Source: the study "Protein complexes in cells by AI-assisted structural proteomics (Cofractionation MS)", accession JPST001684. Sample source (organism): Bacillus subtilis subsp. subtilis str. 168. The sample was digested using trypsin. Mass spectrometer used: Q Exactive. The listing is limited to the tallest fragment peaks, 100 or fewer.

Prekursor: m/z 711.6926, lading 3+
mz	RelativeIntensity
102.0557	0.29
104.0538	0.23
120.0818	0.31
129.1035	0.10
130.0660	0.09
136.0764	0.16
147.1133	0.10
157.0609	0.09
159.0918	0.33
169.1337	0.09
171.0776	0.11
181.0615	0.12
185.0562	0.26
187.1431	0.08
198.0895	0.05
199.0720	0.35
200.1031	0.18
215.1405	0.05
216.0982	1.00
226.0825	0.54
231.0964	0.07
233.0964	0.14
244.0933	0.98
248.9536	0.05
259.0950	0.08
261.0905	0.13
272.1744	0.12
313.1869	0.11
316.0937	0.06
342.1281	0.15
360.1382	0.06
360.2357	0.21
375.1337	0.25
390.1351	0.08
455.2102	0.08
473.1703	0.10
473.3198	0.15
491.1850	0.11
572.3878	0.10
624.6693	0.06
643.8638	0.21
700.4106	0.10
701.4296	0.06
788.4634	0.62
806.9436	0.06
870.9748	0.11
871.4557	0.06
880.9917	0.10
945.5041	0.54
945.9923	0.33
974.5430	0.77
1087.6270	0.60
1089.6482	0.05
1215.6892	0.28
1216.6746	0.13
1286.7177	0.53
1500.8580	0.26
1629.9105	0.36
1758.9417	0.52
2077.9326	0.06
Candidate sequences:
  NEMEETIAQIWSEVLGRK 0.99
Modifications: none
Calculated mass: 2132.0572 Da
Precursor mass error: -0.6 ppm
Matched intensity: 79%
Observed mass: 2132.056 Da
Assignments:
102.0557: Imm-E
104.0538: Imm-M
129.1035: y1-H2O
147.1133: y1
159.0918: Imm-W
187.1431: int(TI-CO)
200.1031: int(AQ)
215.1405: int(TI)
216.0982: a2
226.0825: b2-H2O
231.0964: int(ET)
233.0964: int(EM-CO)
244.0933: b2
259.0950: int(EE)
261.0905: int(EM)
313.1869: int(IAQ)
342.1281: int(EET-H2O)
360.1382: int(EET)
360.2357: y3
375.1337: b3
390.1351: int(EME)
473.3198: y4
491.1850: int(MEET)
572.3878: y5
643.8638: y11++
700.4106: y12++
701.4296: y6
788.4634: y7
806.9436: y14-NH3++
870.9748: y15-H2O++
871.4557: y15-NH3++
945.5041: y16++
974.5430: y8
1087.6270: y9
1215.6892: y10
1286.7177: y11
1500.8580: y13
1629.9105: y14
1758.9417: y15